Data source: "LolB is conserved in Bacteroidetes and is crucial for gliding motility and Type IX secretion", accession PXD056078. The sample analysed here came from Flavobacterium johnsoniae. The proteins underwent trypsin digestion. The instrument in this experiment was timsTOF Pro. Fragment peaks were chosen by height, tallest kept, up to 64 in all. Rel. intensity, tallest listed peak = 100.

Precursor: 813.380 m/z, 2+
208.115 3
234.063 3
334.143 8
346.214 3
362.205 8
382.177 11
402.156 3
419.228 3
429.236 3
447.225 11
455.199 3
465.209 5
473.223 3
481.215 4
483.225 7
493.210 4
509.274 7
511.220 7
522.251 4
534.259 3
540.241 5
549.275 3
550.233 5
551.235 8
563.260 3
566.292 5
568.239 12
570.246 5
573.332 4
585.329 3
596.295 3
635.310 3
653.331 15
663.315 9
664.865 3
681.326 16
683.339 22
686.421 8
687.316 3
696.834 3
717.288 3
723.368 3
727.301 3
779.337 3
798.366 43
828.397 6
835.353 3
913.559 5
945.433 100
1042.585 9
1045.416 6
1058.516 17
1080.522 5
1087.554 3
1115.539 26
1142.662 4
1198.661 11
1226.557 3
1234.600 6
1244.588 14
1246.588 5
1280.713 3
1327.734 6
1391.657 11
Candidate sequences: {"SFFEGIFDSSFSQK": "confident"}
Modifications: none | Molecular formula: C76H104N16O24 | Intensity explained: 68% | Cleavages seen: 9 of 13 | Protein match: Nucleotide-binding universal stress protein, UspA family (SAMN05444388_12132, A0A1M5VZE2) | Measured neutral mass: 1624.745 Da | Stretches of unproven order: S1-F2, S12-K14
Fragment assignments:
334.143  internal FEG
362.205  y3
382.177  b3
447.225  internal FEGI
473.223  y8++
483.225  a4
493.210  b4-H2O
509.274  y4
511.220  b4
550.233  b5-H2O
568.239  b5
653.331  a6
663.315  b6-H2O
681.326  b6
683.339  y6
798.366  y7
828.397  b7
945.433  y8
1058.516  y9
1115.539  y10
1244.588  y11
1391.657  y12